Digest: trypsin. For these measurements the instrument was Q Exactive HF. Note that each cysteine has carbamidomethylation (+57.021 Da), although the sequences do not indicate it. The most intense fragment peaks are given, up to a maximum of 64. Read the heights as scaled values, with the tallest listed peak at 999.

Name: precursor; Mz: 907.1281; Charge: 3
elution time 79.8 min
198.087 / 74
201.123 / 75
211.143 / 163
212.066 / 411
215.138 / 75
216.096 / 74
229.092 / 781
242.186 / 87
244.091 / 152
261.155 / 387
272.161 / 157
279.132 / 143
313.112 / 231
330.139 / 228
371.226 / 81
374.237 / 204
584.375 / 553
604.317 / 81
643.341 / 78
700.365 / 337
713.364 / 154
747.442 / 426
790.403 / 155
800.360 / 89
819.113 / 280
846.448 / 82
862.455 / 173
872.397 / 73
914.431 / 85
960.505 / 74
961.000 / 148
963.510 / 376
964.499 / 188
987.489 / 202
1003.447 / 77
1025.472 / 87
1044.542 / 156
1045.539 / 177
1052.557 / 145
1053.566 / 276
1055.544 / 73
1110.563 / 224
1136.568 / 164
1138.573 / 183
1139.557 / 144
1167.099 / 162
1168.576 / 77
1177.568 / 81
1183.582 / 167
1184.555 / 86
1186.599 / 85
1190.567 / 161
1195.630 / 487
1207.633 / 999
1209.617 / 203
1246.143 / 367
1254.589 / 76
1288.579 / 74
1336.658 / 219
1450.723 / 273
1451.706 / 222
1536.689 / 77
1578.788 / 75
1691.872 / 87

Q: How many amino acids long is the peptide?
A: The peptide is 26 residues long.

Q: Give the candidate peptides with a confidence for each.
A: NNTGGGEGIEVLKNEPFTDYPLLGGK (almost certain, 99%)

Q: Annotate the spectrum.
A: int(NT-H2O) at 198.087 | int(PL) at 211.143 | b2-NH3+ at 212.066 | int(NT) at 216.096 | b2+ at 229.092 | int(LK) at 242.186 | int(NE) at 244.091 | y3+ at 261.155 | b3-NH3+ at 313.112 | b3+ at 330.139 | y4+ at 374.237 | y6+ at 584.375 | y11++ at 604.317 | y7+ at 747.442 | b9+ at 800.360 | y15++ at 846.448 | y8+ at 862.455 | y17++ at 960.505 | y17++ iso1 at 961.000 | y9+ at 963.510 | y10+ at 1110.563 | y21++ at 1138.573 | y22++ at 1167.099 | y23-H2O++ at 1186.599 | y23++ at 1195.630 | y11+ at 1207.633 | y24++ at 1246.143 | y12+ at 1336.658 | y13+ at 1450.723 | y14+ at 1578.788 | y15+ at 1691.872

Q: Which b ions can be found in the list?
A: b2, b3 and b9.

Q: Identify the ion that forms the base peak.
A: m/z 1207.633 = y11+; the last 11 residues (PFTDYPLLGGK), charge 1+.

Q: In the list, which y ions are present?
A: y3, y4, y6, y7, y8, y9, y10, y11, y12, y13, y14, y15, y17, y21, y22, y23 and y24.

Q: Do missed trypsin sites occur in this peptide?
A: Cleavage was missed after K13, for a total of 1.